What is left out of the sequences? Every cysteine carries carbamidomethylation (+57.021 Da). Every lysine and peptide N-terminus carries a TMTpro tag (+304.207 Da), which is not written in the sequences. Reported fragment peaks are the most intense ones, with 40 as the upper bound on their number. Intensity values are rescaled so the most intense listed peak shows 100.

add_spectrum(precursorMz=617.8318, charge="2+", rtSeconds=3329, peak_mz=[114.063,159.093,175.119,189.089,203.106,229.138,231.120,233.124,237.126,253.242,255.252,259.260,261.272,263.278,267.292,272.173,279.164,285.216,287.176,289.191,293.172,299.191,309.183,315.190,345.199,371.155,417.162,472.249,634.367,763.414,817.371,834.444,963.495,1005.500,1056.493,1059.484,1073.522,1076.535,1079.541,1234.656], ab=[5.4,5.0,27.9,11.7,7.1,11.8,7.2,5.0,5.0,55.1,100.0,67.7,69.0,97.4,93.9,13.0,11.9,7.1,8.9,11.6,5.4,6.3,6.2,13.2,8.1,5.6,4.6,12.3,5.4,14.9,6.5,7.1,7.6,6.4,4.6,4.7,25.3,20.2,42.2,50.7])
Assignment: LSEEAEPR (90%)
Mods: only the fixed ones; Calculated monoisotopic mass: 1233.6526 Da; Precursor mass error: -2.9 ppm; Share of listed intensity explained: 17%; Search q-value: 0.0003; Measured neutral mass: 1233.649 Da; Residues whose order the peaks leave open: S2-E3
Ions assigned: y1 175.119, y2 272.173, y4 472.249, y7 817.371, b3 634.367, b4 763.414, b5 834.444, b6 963.495, precursor 1234.656

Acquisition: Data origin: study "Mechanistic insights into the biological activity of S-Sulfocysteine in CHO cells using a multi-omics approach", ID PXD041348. The biological source of the sample is Cricetulus griseus. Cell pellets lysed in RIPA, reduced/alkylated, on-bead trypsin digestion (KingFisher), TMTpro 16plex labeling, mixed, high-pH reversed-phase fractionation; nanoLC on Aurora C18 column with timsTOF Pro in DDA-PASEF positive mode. Conditions of this sample: run type: fraction series; strain: CHO-K1 GS; material: cells; extract: tryptic peptides, high pH reversed-phase fraction; fraction: fraction 1. Peptides were produced with trypsin as the protease. The instrument used was timsTOF Pro.